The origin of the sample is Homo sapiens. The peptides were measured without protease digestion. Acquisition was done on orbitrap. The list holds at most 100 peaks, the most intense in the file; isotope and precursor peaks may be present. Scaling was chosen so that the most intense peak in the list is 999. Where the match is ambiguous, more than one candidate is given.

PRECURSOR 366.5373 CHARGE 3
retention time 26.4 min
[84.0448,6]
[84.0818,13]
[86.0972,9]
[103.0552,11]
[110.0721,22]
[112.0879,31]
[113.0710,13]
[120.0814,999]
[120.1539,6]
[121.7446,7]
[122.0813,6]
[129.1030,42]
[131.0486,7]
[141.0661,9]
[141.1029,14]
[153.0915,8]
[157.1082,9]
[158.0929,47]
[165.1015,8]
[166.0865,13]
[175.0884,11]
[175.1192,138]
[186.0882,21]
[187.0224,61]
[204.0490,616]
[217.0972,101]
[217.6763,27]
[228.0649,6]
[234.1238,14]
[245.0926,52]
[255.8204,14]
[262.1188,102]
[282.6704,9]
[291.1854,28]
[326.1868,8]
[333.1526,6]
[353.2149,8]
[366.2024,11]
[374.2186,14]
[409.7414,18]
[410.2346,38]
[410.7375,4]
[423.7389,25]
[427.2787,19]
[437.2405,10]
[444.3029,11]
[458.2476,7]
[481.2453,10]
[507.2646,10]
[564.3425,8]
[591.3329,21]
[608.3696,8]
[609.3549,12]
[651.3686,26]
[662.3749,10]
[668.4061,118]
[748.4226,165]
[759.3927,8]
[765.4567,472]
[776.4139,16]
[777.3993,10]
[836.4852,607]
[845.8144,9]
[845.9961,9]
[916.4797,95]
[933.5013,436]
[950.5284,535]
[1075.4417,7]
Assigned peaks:
175.1192 → y(1) +R
444.3029 → y(3) +IR
291.1854 → y(4)^2 +H
255.8204 → y(6)^3 +PS
836.4852 → y(7) +A
950.5284 → y(8) +N
262.1188 → b(2) +FN
333.1526 → b(3) +A
157.1082 → y(1)-H2O
158.0929 → y(1)-NH3
427.2787 → y(3)-NH3
564.3425 → y(4)-NH3
282.6704 → y(4)-NH3^2
651.3686 → y(5)-NH3
326.1868 → y(5)-NH3^2
748.4226 → y(6)-NH3
374.2186 → y(6)-H2O^2
409.7414 → y(7)-H2O^2
410.2346 → y(7)-NH3^2
933.5013 → y(8)-NH3
245.0926 → b(2)-NH3
234.1238 → a(2)
186.0882 → internal-NA
591.3329 → internal-PSHIR
86.0972 → immonium L/I
110.0721 → immonium H
112.0879 → immonium R-NH3
120.0814 → immonium F
410.7375 → y(7)-NH3^2 13C
Suggested sequence: FNAPSHIRR, firm
Modifications: none
Formula: C48H76N18O12
Precursor error: +1.0 ppm
Explained intensity: 65%
Backbone bonds with an ion: 6 of 8